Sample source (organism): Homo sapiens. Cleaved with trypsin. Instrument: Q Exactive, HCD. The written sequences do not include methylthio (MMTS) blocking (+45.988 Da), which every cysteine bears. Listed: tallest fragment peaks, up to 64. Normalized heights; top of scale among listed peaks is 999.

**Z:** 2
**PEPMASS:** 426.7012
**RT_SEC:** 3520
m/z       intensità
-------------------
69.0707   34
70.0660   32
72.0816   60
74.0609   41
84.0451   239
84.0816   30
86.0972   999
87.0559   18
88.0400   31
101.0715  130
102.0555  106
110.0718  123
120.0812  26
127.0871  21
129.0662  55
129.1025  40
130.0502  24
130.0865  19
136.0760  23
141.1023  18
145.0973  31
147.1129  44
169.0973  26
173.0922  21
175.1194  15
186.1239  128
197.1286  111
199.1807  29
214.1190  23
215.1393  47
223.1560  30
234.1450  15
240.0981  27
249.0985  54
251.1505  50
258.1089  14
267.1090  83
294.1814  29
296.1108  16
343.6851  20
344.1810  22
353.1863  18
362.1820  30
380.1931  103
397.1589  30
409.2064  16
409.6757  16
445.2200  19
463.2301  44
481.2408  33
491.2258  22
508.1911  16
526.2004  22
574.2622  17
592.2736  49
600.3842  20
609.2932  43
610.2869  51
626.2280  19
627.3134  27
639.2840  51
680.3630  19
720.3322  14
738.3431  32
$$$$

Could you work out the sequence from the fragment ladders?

Precursor m/z = 426.7012, charge = 2+, neutral mass = 851.388 Da.

Take water plus a proton (19.018) as the start and read the y series from the C-terminus:
y1 147.1129: +128.0951 = K
y2 296.1108: +148.9979 = C(+45.99)
y3 397.1589: +101.0481 = T
y4 526.2004: +129.0415 = E
y5 639.2840: +113.0836 = L/I
From the final y ion to the whole peptide (MH+): 213.11 = a gap that may be G + R, or N + V (this step gives no order)

Partial sequence: (213.11 Da)LETCK. Leu and Ile weigh the same, so both are written L.

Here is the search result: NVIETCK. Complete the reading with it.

NV accounts for the 213.11 gap (calc. 213.111).
Whole peptide: calculated 851.388 Da, measured 851.388.

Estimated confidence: almost certain
Ion assignments: 72.0816 immonium V | 74.0609 immonium T | 84.0451 immonium E-18 | 84.0816 immonium K-17 | 86.0972 immonium L/I | 87.0559 a1 | 102.0555 immonium E | 129.1025 y1-18 | 130.0865 y1-17 | 147.1129 y1 | 186.1239 a2 | 214.1190 b2 | 296.1108 y2 | 344.1810 internal IET | 397.1589 y3 | 508.1911 y4-18 | 526.2004 y4 | 639.2840 y5